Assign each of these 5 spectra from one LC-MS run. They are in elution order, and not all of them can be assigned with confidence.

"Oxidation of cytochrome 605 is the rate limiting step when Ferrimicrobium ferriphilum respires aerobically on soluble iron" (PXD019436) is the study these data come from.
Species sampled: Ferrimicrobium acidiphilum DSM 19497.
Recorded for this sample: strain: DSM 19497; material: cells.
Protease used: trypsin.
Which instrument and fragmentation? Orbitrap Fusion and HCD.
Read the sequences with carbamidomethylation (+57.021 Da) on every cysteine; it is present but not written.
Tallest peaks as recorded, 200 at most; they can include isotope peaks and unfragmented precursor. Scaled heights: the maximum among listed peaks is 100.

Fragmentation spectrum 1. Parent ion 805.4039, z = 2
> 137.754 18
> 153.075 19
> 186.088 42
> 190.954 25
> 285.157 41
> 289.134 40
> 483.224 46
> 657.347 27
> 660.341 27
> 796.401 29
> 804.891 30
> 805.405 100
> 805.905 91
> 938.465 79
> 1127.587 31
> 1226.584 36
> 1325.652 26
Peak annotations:
ion	m/z
y4+	483.224
y9+	938.465
y11+ +CK	1226.584
y12+ +V	1325.652
b2+ +GQ	186.088
b3+ +V	285.157
b11+	1127.587
precursor-H2O++	796.401
precursor++	805.405
internal CK	289.134
precursor++ 13C	805.905
Leading candidate: GQVVCKPGSITPHTE
Conf.: probable
Protein match: Elongation factor Tu (tuf, A0A0D8FWX0)
Specificity: one end was not made by the enzyme

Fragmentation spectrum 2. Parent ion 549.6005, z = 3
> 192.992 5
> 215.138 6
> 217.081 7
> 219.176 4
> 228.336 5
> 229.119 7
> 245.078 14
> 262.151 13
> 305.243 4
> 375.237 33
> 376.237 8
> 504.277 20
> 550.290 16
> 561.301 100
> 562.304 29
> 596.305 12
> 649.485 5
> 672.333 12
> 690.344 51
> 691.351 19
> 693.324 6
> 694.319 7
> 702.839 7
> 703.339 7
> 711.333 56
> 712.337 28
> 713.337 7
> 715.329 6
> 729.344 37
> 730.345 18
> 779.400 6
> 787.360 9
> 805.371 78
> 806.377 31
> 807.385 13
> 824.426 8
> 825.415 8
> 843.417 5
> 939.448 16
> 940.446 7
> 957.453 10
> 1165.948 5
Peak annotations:
ion	m/z
y2+ +SR	262.151
y3+ +I	375.237
y4+ +E	504.277
y5+ +G	561.301
y6+ +E	690.344
y7+ +D	805.371
y12++	702.839
b6+	729.344
b8+ +ID	957.453
b12++	693.324
y6-H2O+	672.333
y7-H2O+	787.360
y12-NH3++	694.319
b5-H2O+	596.305
b6-H2O+	711.333
b7-H2O+	824.426
b8-H2O+	939.448
a2+	215.138
internal Q(+0.98)D-CO	217.081
internal DI	229.119
internal Q(+0.98)D	245.078
y3+ 13C	376.237
y5+ 13C	562.304
y6+ 13C	691.351
y12++ 13C	703.339
b6-H2O+ 13C	712.337
b6-H2O+ 13C2	713.337
b6+ 13C	730.345
y7+ 13C	806.377
y7+ 13C2	807.385
b8-H2O+ 13C	940.446
Leading candidate: ELKNQ(+0.98)DIDEGEISR
Conf.: possible
Also possible: ELKN(+0.98)QDIDEGEISR [possible]
These differ only in where the modification sits.
Protein match: Signal recognition particle protein (ffh, A0A0D8FVN2)

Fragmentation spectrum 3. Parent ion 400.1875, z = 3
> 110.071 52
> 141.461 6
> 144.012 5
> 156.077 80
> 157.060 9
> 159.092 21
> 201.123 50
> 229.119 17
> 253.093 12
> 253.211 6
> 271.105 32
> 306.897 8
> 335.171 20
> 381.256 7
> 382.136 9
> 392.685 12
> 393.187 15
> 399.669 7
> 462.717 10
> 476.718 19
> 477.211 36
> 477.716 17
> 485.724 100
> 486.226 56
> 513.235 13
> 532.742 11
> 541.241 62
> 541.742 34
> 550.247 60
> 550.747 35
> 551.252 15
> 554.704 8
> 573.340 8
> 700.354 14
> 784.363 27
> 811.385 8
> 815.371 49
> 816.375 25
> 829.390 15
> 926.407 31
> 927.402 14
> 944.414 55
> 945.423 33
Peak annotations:
ion	m/z
y1+ +H	156.077
y2+ +D	271.105
y4+ +IE	513.235
y5++ +R	335.171
y6+ +D	784.363
y6++	392.685
y7++ +W	485.724
y8++ +E	550.247
b2+ +VE	229.119
y2-H2O+	253.093
y3-H2O+	382.136
y7-H2O++	476.718
y7-NH3++	477.211
y8-H2O++	541.241
a2+	201.123
immonium H	110.071
immonium W	159.092
y7-NH3++ 13C	477.716
y7++ 13C	486.226
y8-H2O++ 13C	541.742
y8++ 13C	550.747
y8++ 13C2	551.252
Leading candidate: VEWDRIEDH
Conf.: confident
Protein match: Antibiotic biosynthesis monooxygenase (FEAC_25900, A0A0D8FQZ0)
Specificity: one end was not made by the enzyme

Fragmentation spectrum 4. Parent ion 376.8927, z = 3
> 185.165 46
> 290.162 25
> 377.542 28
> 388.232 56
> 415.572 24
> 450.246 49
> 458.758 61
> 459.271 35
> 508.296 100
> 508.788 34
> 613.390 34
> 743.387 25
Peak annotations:
ion	m/z
y4+	388.232
y8++	458.758
y9++ +V	508.296
b5+	613.390
y7-NH3+	743.387
y8-NH3++	450.246
a2+	185.165
Leading candidate: LVRPFQGVGR
Conf.: probable
Protein match: SEC-C motif protein (FEAC_18260, A0A0D8FU32)
Specificity: one end was not made by the enzyme

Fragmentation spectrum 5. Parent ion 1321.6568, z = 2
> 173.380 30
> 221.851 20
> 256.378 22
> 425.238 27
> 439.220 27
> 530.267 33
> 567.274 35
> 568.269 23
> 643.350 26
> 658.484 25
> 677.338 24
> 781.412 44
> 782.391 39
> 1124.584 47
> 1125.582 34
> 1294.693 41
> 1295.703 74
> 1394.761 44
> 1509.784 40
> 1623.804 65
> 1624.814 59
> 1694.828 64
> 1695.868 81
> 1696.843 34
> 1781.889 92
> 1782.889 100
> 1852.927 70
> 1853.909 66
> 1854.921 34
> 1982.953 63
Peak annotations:
ion	m/z
y3+ +YEK	439.220
y4+ +Q	567.274
y6+ +TL	781.412
y9+ +ETI	1124.584
y11+ +AV	1294.693
y14+ +N(+0.98)DV	1623.804
y16+ +SA	1781.889
y17+ +A	1852.927
b5-H2O+	530.267
b6-H2O+	643.350
y9+ 13C	1125.582
y14+ 13C	1624.814
y16+ 13C	1782.889
Leading candidate: IEFASLEASAN(+0.98)DVAVETITLQYEK
Conf.: possible